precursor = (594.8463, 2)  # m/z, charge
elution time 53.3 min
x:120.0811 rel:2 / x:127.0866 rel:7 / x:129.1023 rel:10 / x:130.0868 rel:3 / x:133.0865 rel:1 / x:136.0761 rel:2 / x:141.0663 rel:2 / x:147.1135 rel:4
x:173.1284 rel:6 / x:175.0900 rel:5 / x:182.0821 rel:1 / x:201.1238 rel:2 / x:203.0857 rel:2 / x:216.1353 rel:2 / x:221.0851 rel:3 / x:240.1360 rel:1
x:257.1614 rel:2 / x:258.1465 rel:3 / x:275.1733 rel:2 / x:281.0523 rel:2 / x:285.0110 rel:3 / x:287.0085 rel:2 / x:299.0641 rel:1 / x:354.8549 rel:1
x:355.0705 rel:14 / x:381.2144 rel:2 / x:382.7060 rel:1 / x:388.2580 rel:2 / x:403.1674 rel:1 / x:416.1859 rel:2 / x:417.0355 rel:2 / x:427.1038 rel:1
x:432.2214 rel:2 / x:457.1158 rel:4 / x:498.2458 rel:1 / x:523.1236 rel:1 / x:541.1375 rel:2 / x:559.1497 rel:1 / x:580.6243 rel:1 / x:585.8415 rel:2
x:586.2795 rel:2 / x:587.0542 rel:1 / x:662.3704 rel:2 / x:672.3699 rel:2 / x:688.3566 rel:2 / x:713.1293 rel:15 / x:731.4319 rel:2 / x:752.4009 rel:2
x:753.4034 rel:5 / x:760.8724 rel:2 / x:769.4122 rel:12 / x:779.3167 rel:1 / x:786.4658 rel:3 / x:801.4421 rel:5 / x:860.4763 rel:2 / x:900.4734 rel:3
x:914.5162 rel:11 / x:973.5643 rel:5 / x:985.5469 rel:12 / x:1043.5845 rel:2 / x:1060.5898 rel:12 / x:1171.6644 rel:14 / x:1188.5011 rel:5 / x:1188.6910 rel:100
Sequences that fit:
1. KSLEETIIQK (secure, 99%)
Modifications: none
Intensity explained: 50%
Bonds covered: 8 of 9
Organism: Homo sapiens
Residues whose order the peaks leave open: E5-T6
Explained peaks: 129.1023 (y1-H2O) | 130.0868 (y1-NH3) | 147.1135 (y1) | 216.1353 (b2) | 257.1614 (y2-H2O) | 258.1465 (y2-NH3) | 275.1733 (y2) | 388.2580 (y3) | 585.8415 (precursor-H2O 2+) | 688.3566 (b6) | 731.4319 (y6) | 801.4421 (b7) | 860.4763 (y7) | 914.5162 (b8) | 973.5643 (y8) | 1060.5898 (y9) | 1188.6910 (precursor)

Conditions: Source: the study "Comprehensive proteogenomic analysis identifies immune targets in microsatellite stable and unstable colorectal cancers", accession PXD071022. This one is from Homo sapiens. Experimental condition: material: primary tumor tissue (colon); clinical group: colorectal adenocarcinoma; extract: HLA class I peptides (W6/32 immunoprecipitation). The samples were not digested with a protease. The instrument in this experiment was Orbitrap Ascend.